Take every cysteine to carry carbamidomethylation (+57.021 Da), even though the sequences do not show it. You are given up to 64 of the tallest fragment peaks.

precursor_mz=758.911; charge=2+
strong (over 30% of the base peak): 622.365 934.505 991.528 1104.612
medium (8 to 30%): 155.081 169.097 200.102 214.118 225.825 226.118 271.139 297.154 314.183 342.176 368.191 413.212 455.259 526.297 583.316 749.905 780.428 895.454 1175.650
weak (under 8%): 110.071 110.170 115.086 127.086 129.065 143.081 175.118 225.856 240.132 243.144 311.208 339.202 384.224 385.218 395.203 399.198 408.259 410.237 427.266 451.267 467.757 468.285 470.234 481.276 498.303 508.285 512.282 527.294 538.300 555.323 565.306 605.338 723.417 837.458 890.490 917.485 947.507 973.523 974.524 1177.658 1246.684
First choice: AGAAAALGPGGTPGPPVR
Chance of being right: 99%
Modifications: none
Explained intensity: 79%
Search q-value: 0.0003
Protein's organism: Homo sapiens
Cleavage: one end was not made by the enzyme
Stretches of unproven order: A1-G2, P13-V17
Peak labels: 175.118 is y1; 622.365 is y6; 723.417 is y7; 780.428 is y8; 837.458 is y9; 934.505 is y10; 467.757 is y10^2; 991.528 is y11; 1104.612 is y12; 1175.650 is y13; 1246.684 is y14; 129.065 is b2; 200.102 is b3; 271.139 is b4; 342.176 is b5; 413.212 is b6; 526.297 is b7; 583.316 is b8; 895.454 is b12; 451.267 is y4-NH3; 605.338 is y6-NH3; 917.485 is y10-NH3; 973.523 is y11-H2O; 395.203 is b6-H2O; 508.285 is b7-H2O; 565.306 is b8-H2O; 243.144 is a4; 314.183 is a5; 385.218 is a6; 498.303 is a7; 555.323 is a8; 749.905 is precursor-H2O^2; 115.086 is internal-AA-CO; 127.086 is internal-GP-CO; 143.081 is internal-AA; 155.081 is internal-GP; 214.118 is internal-AAA; 339.202 is internal-ALGP; 974.524 is y11-H2O isotope

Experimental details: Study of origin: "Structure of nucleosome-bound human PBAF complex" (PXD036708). In terms of species, the sample is from Homo sapiens. Sample details: strain: Expi293F; material: purified recombinant PBAF complex bound to acetylated nucleosome; treatment: DSS cross-linking with ADP-BeF3. The digesting enzyme was trypsin. Setup: Q Exactive, HCD.